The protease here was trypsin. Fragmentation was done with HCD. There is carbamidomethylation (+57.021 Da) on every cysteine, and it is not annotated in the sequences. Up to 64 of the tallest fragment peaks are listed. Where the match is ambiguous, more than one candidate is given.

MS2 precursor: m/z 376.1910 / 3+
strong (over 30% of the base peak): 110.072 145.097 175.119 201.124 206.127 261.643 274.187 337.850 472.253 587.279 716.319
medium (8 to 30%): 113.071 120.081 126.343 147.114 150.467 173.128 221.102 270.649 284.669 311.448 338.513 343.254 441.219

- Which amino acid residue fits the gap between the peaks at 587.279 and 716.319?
  Delta = 129.040; match: glutamate (E) (residue mass 129.043).

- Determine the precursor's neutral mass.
  First m/z − 1.00728, then × 3: 1125.551 Da.

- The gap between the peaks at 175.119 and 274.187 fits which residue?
  For a gap of 99.068, the match is valine (V), with residue mass 99.068.

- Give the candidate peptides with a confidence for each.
  - DLRSDEHVR	99%

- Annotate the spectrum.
  175.119 (y1 +R) | 274.187 (y2 +V) | 206.127 (y3++ +H) | 270.649 (y4++ +E) | 337.850 (y8+++) | 472.253 (b4) | 587.279 (b5 +D) | 716.319 (b6 +E) | 261.643 (y4-H2O++) | 441.219 (y7-NH3++) | 201.124 (a2) | 110.072 (Imm-H)